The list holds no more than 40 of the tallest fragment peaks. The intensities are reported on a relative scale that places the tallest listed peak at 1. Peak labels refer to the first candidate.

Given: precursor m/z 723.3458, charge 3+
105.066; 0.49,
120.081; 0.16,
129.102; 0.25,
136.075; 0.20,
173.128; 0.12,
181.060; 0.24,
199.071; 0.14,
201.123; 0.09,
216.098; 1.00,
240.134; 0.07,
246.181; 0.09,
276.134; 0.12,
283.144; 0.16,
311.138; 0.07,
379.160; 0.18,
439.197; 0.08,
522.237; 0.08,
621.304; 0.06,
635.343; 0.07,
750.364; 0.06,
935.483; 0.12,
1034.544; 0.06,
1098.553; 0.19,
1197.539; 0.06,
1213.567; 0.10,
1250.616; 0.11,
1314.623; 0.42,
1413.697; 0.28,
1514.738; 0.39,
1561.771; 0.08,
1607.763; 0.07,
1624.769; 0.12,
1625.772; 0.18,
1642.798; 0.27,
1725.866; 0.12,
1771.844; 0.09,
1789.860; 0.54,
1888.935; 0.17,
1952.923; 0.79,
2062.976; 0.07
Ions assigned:
* 246.18 = y2
* 635.34 = y5
* 750.36 = y6
* 935.48 = y8
* 1098.55 = y9
* 1213.57 = y10
* 1314.62 = y11
* 1413.70 = y12
* 1514.74 = y13
* 1642.80 = y14
* 1789.86 = y15
* 1952.92 = y16
* 216.10 = b2
* 379.16 = b3
* 1034.54 = y9-CH4SO
* 1250.62 = y11-CH4SO
* 1625.77 = y14-NH3
* 1725.87 = y15-CH4SO
* 1771.84 = y15-H2O
* 1888.94 = y16-CH4SO
* 2062.98 = y17-H2O
* 199.07 = b2-NH3
* 173.13 = TV-CO internal
* 201.12 = TV internal
* 276.13 = FQ internal
* 283.14 = YF-CO internal
* 311.14 = YF internal
* 439.20 = QYF internal
* 120.08 = imm(F)
* 136.08 = imm(Y)
Likeliest peptide: SQYFQTVTDYGKDLM[Oxidation]EKV
Est. probability: 99%
Modifications: oxidation on M15 | Chemical formula: C96H146N22O33S | Monoisotopic mass: 2167.0143 Da | Cleavages seen: 12 of 17 | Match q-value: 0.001 | From protein: Apolipoprotein A-II (APOA2, P02652) | Species: Homo sapiens | Order not shown by the fragments: S1-Q2, G11-K12, L14-E16, K17-V18

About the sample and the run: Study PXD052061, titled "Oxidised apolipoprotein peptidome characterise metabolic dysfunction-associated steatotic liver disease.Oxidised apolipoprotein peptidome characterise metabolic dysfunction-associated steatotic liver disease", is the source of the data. Origin (species): Homo sapiens. Conditions of this sample: material: serum. Protease digestion: not performed. Recorded on Q Exactive.